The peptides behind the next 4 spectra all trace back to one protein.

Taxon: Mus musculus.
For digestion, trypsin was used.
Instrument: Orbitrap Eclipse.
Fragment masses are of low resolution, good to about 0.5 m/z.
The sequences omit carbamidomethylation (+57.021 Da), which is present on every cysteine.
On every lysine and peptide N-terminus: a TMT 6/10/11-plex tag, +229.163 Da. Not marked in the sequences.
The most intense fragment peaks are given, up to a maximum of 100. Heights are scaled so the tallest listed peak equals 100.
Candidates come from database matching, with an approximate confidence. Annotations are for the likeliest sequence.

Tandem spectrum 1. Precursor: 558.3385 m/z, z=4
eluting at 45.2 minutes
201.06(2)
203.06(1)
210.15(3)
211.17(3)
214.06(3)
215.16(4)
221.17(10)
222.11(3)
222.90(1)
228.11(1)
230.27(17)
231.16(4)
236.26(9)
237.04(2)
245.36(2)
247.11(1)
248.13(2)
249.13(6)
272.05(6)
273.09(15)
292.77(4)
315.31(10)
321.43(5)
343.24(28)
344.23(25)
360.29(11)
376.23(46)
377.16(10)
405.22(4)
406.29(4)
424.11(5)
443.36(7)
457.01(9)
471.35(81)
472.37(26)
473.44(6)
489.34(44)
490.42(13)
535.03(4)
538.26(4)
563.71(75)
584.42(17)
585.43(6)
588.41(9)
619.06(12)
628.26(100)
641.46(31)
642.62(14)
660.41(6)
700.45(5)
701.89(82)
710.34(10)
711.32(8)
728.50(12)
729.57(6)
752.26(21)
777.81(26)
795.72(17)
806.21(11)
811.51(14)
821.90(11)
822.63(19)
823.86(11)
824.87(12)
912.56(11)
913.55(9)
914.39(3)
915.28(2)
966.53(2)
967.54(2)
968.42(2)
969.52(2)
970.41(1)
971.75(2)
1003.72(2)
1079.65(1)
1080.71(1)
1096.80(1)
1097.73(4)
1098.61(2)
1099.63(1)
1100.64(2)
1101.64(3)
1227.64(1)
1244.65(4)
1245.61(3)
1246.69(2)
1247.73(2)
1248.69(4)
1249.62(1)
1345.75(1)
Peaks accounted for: 376.23 [y1], 489.34 [y2], 245.36 [y2^2], 588.41 [y3], 912.56 [y6], 457.01 [y6^2], 535.03 [y7^2], 563.71 [y8^2], 628.26 [y9^2], 701.89 [y10^2], 752.26 [y11^2], 795.72 [y12^2], 343.24 [b1], 471.35 [b2], 584.42 [b3], 641.46 [b4], 728.50 [b5], 821.90 [b13^2], 619.06 [y9-18^2], 811.51 [b6-18], 315.31 [a1], 443.36 [a2], 236.26 [b2^2 or y2-18^2], 377.16 [y1 iso1], 490.42 [y2 iso1], 585.43 [b3 iso1], 642.62 [b4 iso1], 729.57 [b5 iso1]
Peptide call: IQIGSTFEGRPINVLK, probability 0.99

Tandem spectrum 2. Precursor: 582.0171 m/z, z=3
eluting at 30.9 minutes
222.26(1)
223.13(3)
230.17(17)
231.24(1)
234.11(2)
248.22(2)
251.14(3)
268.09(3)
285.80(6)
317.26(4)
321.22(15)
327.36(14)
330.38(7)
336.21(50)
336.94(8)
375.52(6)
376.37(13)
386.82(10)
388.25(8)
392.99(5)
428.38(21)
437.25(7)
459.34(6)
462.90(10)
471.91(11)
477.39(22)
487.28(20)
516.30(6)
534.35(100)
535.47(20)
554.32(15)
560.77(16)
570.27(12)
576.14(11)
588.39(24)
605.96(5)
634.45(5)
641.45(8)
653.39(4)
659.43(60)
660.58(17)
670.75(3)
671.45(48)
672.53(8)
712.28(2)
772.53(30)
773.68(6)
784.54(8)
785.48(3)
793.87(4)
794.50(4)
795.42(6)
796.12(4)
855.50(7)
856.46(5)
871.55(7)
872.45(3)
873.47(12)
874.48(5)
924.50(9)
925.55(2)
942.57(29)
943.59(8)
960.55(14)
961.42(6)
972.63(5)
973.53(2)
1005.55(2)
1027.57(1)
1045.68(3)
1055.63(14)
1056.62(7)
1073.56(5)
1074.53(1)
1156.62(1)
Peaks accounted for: 376.37 [y1], 477.39 [y2], 534.35 [y3], 671.45 [y4], 336.21 [y4^2], 784.54 [y5], 871.55 [y6], 972.63 [y7], 317.26 [b1], 388.25 [b2], 588.39 [b4], 659.43 [b5], 772.53 [b6], 386.82 [b6^2], 873.47 [b7], 960.55 [b8], 1073.56 [b9], 605.96 [b10^2], 634.45 [b11^2], 516.30 [y3-18], 653.39 [y4-18], 641.45 [b5-18], 428.38 [b7-18^2], 942.57 [b8-18], 471.91 [b8-18^2], 1055.63 [b9-18], 487.28 [b3 or y7^2], 576.14 [precursor-18^3], 535.47 [y3 iso1], 660.58 [b5 iso1], 672.53 [y4 iso1], 773.68 [b6 iso1], 785.48 [y5 iso1], 872.45 [y6 iso1], 874.48 [b7 iso1], 943.59 [b8-18 iso1], 961.42 [b8 iso1], 973.53 [y7 iso1], 1056.62 [b9-18 iso1], 1074.53 [b9 iso1]
Peptide call: SAVTALTSLHGTK, probability 0.99

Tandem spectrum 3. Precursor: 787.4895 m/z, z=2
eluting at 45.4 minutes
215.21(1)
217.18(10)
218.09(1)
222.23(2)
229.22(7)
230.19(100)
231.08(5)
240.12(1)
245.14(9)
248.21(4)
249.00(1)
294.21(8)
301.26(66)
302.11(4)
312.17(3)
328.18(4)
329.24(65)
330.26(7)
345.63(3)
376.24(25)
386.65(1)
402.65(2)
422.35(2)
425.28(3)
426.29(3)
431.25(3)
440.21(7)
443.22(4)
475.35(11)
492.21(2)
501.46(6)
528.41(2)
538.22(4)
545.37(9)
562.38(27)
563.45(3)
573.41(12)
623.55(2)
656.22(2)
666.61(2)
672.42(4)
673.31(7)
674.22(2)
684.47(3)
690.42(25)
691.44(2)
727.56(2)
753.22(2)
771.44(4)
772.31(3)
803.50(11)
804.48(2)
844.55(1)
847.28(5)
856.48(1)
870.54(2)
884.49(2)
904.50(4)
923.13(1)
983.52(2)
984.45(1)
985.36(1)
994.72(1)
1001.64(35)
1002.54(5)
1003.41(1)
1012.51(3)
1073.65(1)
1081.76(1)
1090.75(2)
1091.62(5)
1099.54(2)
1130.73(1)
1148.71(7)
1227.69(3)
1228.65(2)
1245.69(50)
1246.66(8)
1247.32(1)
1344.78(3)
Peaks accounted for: 376.24 [y1], 475.35 [y2], 562.38 [y3], 690.42 [y4], 803.50 [y5], 904.50 [y6], 1001.64 [y7], 501.46 [y7^2], 1148.71 [y8], 1245.69 [y9], 623.55 [y9^2], 329.24 [b1], 426.29 [b2], 573.41 [b3], 771.44 [b5], 884.49 [b6], 1012.51 [b7], 672.42 [y4-18], 673.31 [y4-17], 1227.69 [y9-18], 301.26 [a1], 545.37 [a3 or y3-17], 563.45 [y3 iso1], 674.22 [y4-17 iso1], 691.44 [y4 iso1], 772.31 [b5 iso1], 804.48 [y5 iso1], 1002.54 [y7 iso1], 1246.66 [y9 iso1]
Peptide call: VPFPTIQSVK, probability 0.99

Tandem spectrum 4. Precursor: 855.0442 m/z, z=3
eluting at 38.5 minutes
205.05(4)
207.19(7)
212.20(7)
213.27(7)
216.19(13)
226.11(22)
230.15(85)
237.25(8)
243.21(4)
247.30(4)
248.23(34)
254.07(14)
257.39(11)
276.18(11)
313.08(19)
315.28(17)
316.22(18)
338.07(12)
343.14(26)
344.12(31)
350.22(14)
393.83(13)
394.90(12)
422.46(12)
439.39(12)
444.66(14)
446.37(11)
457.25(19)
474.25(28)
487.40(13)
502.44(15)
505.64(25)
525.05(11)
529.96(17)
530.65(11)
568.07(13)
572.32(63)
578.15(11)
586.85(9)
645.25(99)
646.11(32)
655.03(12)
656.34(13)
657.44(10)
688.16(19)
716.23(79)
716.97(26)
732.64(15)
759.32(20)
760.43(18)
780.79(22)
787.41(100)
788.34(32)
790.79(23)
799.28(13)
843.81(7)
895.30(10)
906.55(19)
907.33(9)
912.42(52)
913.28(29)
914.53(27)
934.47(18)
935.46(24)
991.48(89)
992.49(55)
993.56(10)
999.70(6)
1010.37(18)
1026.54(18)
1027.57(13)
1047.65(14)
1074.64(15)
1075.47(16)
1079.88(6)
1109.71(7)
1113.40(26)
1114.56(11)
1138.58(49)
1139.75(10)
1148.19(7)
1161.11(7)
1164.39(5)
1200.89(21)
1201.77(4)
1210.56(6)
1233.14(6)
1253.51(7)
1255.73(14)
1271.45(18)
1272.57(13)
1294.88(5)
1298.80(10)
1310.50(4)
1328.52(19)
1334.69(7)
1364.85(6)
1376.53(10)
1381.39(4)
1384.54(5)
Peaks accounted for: 338.07 [y2], 439.39 [y3], 568.07 [y4], 912.42 [y7], 1026.54 [y8], 1113.40 [y9], 1271.45 [y11], 1328.52 [y12], 344.12 [b1], 645.25 [b3], 716.23 [b4], 787.41 [b5], 934.47 [b6], 991.48 [b7], 1138.58 [b8], 895.30 [y7-17], 1253.51 [y11-18], 1310.50 [y12-18], 716.97 [b12-18^2], 316.22 [a1], 646.11 [b3 iso1], 788.34 [b5 iso1], 913.28 [y7 iso1], 992.49 [b7 iso1], 1027.57 [y8 iso1], 1114.56 [y9 iso1], 1139.75 [b8 iso1], 1272.57 [y11 iso1]
Peptide call: NWDAAFGM(ox)PGASSNPCSETYR, probability 0.99

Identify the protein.
Carboxypeptidase A1 (Cpa1, Q7TPZ8).

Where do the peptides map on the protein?
VPFPTIQSVK (67-76), IQIGSTFEGRPINVLK (146-161), NWDAAFGMPGASSNPCSETYR (256-276), SAVTALTSLHGTK (335-347).

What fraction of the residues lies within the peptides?
The coverage comes to 60 of 419 residues, or 14%.